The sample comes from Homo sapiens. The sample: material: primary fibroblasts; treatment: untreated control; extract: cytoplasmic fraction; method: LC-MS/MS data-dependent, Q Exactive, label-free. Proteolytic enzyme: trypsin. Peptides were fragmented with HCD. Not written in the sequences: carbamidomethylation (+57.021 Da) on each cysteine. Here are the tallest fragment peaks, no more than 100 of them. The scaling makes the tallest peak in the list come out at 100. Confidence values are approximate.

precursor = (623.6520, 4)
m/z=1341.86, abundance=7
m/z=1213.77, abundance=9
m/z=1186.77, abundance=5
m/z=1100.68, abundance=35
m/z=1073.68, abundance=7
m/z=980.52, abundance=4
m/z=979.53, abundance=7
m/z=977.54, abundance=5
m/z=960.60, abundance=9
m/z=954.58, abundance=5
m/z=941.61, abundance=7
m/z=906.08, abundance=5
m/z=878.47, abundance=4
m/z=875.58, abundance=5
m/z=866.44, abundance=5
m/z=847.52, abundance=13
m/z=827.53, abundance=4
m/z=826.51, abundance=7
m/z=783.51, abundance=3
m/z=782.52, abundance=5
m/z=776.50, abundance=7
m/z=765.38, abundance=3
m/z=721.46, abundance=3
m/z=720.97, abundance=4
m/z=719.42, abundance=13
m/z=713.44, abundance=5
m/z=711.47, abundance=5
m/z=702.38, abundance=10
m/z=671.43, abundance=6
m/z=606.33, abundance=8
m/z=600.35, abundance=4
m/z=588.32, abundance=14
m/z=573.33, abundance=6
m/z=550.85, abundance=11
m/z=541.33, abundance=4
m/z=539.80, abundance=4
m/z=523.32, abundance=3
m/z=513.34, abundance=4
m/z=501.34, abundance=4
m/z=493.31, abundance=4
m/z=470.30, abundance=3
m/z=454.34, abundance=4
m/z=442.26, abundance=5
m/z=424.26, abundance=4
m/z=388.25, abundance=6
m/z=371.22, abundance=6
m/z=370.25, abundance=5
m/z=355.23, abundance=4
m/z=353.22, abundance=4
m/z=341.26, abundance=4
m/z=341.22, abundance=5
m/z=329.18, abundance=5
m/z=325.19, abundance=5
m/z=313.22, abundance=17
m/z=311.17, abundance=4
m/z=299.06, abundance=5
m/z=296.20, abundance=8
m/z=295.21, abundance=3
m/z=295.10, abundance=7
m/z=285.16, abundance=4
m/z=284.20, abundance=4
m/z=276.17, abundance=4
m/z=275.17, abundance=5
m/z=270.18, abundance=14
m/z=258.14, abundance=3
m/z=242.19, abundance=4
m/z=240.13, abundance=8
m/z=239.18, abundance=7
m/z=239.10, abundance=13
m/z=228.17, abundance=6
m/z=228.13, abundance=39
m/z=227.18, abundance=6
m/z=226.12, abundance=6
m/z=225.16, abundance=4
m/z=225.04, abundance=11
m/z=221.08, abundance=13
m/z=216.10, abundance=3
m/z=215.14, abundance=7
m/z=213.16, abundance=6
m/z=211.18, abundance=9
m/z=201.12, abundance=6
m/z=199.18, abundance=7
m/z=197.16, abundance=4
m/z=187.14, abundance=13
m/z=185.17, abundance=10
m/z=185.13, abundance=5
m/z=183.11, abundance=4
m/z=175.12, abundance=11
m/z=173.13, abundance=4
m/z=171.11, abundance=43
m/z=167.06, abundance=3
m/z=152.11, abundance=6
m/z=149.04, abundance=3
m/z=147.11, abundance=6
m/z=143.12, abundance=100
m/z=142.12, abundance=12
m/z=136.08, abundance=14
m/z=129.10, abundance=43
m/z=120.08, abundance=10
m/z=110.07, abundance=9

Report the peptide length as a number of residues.
25 residues in total.

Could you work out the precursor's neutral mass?
2490.579 Da [(m/z − 1.00728) × 4].

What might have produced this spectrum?
GLGLGIVAGSLLVKLPQVFKILGAK (confidence 0.99)

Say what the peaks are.
120.08: Imm-F, 129.10: y1-H2O, 143.12: a2, 147.11: y1, 171.11: b2, 201.12: y2-NH3, 216.10: internal AGS, 228.13: b3, 258.14: y3-NH3, 270.18: internal GIV, 275.17: y3, 284.20: internal LGL, 313.22: a4, 325.19: internal PQV, 329.18: internal AGSL, 341.22: b4, 341.26: internal LVK, 355.23: internal ILGA, 370.25: y4-H2O, 371.22: y4-NH3, 388.25: y4, 454.34: internal LLVK, 493.31: b6-H2O, 501.34: y5, 550.85: y10 2+, 600.35: internal PQVFK, 671.43: y12 2+, 713.44: internal PQVFKI, 720.97: y13 2+, 776.50: y7, 875.58: y8, 906.08: y17 2+, 941.61: y18 2+, 1100.68: y10, 1213.77: y11, 1341.86: y12